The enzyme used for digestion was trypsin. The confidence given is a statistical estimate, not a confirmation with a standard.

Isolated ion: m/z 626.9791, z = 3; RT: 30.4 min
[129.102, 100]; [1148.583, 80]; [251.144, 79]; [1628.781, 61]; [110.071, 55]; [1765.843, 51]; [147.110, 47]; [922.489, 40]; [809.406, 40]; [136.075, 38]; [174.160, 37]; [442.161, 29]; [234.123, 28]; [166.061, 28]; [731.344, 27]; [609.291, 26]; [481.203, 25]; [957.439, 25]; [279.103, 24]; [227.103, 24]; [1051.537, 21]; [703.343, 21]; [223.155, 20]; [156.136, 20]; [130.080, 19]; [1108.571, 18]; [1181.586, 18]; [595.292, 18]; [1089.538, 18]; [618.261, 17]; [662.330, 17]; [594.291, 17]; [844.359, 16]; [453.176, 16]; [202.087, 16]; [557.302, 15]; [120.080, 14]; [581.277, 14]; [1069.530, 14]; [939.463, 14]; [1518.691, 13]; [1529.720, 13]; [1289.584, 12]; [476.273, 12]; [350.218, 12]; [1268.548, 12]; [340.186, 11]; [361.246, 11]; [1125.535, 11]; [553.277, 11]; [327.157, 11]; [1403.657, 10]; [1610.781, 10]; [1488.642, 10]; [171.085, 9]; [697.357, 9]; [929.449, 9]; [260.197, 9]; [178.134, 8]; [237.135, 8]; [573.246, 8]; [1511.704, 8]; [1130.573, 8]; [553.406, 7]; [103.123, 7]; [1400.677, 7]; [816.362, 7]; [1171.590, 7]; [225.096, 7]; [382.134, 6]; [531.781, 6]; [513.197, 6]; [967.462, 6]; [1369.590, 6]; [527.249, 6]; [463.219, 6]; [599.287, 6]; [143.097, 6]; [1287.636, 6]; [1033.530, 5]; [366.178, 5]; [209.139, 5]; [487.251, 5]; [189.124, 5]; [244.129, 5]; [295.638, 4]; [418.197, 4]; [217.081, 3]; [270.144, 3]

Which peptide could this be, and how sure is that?
LHVEDHPELFADDTIK (very strong, 99%)

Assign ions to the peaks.
- y1-H2O, 129.102
- y10, 1148.583
- y14, 1628.781
- Imm-H, 110.071
- y15, 1765.843
- y8, 922.489
- y7, 809.406
- b6, 731.344
- internal-HVED, 481.203
- b8, 957.439
- y9, 1051.537
- a2, 223.155
- y6, 662.330
- b5, 594.291
- Imm-F, 120.080
- b13, 1518.691
- y13, 1529.720
- y4, 476.273
- b3, 350.218
- internal-PEL, 340.186
- y3, 361.246
- b12, 1403.657
- y14-H2O, 1610.781
- a8, 929.449
- y2, 260.197
- y13-H2O, 1511.704
- y10-H2O, 1130.573
- y12, 1400.677
- internal-EDH, 382.134
- y9-H2O, 1033.530
- b6++, 366.178

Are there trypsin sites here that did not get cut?
It has none.

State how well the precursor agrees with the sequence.
Calculated m/z: 626.9793; error: -0.3 ppm.

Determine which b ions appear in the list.
b3, b5, b6, b8, b12 and b13.

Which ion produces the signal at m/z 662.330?
The peak at m/z 662.330 is the ion y6, which here means the last 6 residues (ADDTIK), charge 1+.